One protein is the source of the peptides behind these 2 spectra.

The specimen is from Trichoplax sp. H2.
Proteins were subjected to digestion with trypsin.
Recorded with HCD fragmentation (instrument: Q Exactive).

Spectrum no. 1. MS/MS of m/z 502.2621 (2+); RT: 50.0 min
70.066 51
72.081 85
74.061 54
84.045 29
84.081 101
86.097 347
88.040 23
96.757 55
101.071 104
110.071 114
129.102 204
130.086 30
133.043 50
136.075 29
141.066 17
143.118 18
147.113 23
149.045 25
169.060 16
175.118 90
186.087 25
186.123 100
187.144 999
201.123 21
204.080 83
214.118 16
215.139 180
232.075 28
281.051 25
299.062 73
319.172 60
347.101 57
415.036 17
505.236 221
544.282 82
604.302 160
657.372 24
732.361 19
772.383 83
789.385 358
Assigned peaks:
175.118: y1 +R
319.172: y3 +GS
505.236: y5 +GE
604.302: y6 +V
732.361: y7 +Q
789.385: y8 +G
215.139: b2 +TI
74.061: a1
187.144: a2
186.087: internal-GQ
72.081: imm V
84.045: imm E-18
86.097: imm L/I
101.071: imm Q
Candidates, best first:
- TIGQVGEGSR [firm]

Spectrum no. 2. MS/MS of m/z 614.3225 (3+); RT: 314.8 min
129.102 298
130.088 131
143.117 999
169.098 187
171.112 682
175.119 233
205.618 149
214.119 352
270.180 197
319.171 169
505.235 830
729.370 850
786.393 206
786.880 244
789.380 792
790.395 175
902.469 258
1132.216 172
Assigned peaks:
175.119: y1 +R
319.171: y3 +GS
505.235: y5 +GE
789.380: y8 +GQV
902.469: y9 +I
729.370: y14(2+)
786.393: y15(2+) +N
171.112: b2 +AV
270.180: b3 +V
790.395: b16(2+)
143.117: a2
214.119: internal-VN
Candidates, best first:
- AVVNPDNKTIGQVGEGSR [firm]

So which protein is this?
Aldehyde dehydrogenase domain-containing protein (TRIADDRAFT_23891, B3RW19, Trichoplax adhaerens).

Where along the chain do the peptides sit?
AVVNPDNKTIGQVGEGSR (590-607), TIGQVGEGSR (598-607).

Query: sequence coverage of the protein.
18 of 852 residues covered (2%).